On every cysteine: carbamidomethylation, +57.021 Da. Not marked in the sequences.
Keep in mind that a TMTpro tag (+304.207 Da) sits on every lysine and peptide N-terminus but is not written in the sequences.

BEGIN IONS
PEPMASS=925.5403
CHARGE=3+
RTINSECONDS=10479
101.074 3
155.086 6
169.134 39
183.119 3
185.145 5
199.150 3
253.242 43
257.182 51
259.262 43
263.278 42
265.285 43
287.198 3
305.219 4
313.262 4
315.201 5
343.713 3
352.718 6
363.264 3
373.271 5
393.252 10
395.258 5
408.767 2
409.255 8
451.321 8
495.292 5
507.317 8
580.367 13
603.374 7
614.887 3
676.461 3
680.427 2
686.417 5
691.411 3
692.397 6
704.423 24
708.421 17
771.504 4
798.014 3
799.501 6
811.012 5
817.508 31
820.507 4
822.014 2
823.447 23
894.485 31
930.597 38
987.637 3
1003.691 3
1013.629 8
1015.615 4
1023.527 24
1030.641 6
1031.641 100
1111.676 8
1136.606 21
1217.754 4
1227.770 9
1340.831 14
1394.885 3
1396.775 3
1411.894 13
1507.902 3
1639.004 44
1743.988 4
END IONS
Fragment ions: y1 = 451.321; int(PVLAN) = 495.292; y2 = 580.367; b3 = 603.374; b4-H2O = 686.417; b4 = 704.423; y3 = 708.421; b5-H2O = 799.501; b5 = 817.508; y4 = 823.447; y5 = 894.485; b6 = 930.597; b7-H2O = 1013.629; y6 = 1023.527; b7 = 1031.641; b8-NH3 = 1111.676; y7 = 1136.606; b9 = 1227.770; b10 = 1340.831; b11-NH3 = 1394.885; b11 = 1411.894; b12-H2O = 1507.902; b13 = 1639.004; y13 = 1743.988
Match: GLQTLLTPVLANILEADQEK - 0.99
Modified residues: only the fixed ones
Formula: C112[13C]14H214N26[15N]4O38
Share of listed intensity explained: 53%
Backbone bonds with an ion: 15 of 19
From protein: Serine/threonine-protein kinase TBK1 (LOC100770091, A0A8C2LUS8)
Protein positions: 272-291
Taxon: Cricetulus griseus
Neutral mass: 2773.599 Da

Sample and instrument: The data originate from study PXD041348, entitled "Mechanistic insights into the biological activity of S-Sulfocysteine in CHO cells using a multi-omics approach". The origin of the sample is Cricetulus griseus. Sample conditions: run type: fraction series; strain: CHO-K1 GS; material: cells; extract: tryptic peptides, high pH reversed-phase fraction; fraction: fraction 4. Digestion was done with trypsin. Instrument of acquisition: timsTOF Pro.